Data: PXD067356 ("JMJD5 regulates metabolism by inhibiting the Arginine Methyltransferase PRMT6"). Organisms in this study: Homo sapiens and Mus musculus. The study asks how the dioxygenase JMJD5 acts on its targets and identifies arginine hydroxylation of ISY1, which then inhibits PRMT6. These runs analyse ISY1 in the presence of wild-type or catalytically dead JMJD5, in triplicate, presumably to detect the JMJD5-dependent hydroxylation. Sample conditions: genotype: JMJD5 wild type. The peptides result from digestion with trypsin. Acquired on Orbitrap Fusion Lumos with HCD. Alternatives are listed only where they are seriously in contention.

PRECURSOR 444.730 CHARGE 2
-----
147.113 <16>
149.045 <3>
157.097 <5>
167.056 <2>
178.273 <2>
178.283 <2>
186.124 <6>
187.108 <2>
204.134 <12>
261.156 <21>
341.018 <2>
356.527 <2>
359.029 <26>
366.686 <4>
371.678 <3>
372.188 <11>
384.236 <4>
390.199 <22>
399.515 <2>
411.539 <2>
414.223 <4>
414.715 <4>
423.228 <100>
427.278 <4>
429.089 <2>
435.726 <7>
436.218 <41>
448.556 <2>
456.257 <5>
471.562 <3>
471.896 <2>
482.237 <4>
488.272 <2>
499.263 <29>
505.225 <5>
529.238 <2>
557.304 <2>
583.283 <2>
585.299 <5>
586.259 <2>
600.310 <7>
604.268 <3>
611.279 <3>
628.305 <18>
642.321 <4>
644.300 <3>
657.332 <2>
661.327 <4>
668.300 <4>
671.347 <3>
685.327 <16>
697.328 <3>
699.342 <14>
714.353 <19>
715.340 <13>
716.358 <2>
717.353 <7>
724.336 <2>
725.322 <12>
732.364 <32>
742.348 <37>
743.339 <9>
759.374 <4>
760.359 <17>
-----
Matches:
#1 [Carbamyl]-IARDEGGK (very likely)
Intensity explained: 59%
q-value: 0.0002
Species: Homo sapiens
Observed mass: 887.445 Da
Stretches of unproven order: none
Identified fragments:
147.113: y1
204.134: y2
261.156: y3
390.199: y4
505.225: y5
661.327: y6
732.364: y7
366.686: y7++
157.097: b1
384.236: b3
499.263: b4
628.305: b5
685.327: b6
742.348: b7
371.678: b7++
186.124: y2-H2O
187.108: y2-NH3
372.188: y4-H2O
644.300: y6-NH3
714.353: y7-H2O
715.340: y7-NH3
482.237: b4-NH3
611.279: b5-NH3
668.300: b6-NH3
724.336: b7-H2O
725.322: b7-NH3
600.310: a5
657.332: a6
435.726: p-H2O++
436.218: p-NH3++